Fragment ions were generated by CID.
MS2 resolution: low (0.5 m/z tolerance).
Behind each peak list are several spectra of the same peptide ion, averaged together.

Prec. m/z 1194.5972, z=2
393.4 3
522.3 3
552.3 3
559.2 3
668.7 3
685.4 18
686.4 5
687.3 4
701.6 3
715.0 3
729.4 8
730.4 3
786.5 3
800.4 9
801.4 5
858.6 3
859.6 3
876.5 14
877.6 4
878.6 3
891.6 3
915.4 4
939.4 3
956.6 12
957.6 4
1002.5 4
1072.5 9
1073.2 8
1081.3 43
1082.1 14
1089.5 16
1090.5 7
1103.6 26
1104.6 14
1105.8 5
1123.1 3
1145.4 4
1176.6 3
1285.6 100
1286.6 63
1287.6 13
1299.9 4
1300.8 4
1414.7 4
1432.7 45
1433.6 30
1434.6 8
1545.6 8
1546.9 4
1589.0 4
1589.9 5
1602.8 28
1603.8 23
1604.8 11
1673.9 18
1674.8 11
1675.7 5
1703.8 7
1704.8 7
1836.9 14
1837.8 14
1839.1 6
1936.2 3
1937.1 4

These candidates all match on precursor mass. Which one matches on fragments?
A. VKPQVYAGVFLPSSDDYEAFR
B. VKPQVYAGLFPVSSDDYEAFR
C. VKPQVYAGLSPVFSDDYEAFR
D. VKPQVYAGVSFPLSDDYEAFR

B, sequence VKPQVYAGLFPVSSDDYEAFR.

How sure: 0.99
Matched peaks: 393.4 (y3), 522.3 (y4), 552.3 (b5), 685.4 (y5), 686.4 (y5 isotope), 786.5 (b7), 800.4 (y6), 801.4 (y6 isotope), 915.4 (y7), 956.6 (b9), 957.6 (b9 isotope), 1002.5 (y8), 1072.5 (y9-NH3), 1081.3 (y19++), 1089.5 (y9), 1090.5 (y9 isotope), 1103.6 (b10), 1104.6 (b10 isotope), 1285.6 (y11), 1286.6 (y11 isotope), 1299.9 (b12), 1300.8 (b12 isotope), 1414.7 (y12-H2O), 1432.7 (y12), 1433.6 (y12 isotope), 1545.6 (y13), 1589.0 (b15), 1602.8 (y14), 1603.8 (y14 isotope), 1673.9 (y15), 1674.8 (y15 isotope), 1703.8 (b16), 1704.8 (b16 isotope), 1836.9 (y16), 1837.8 (y16 isotope)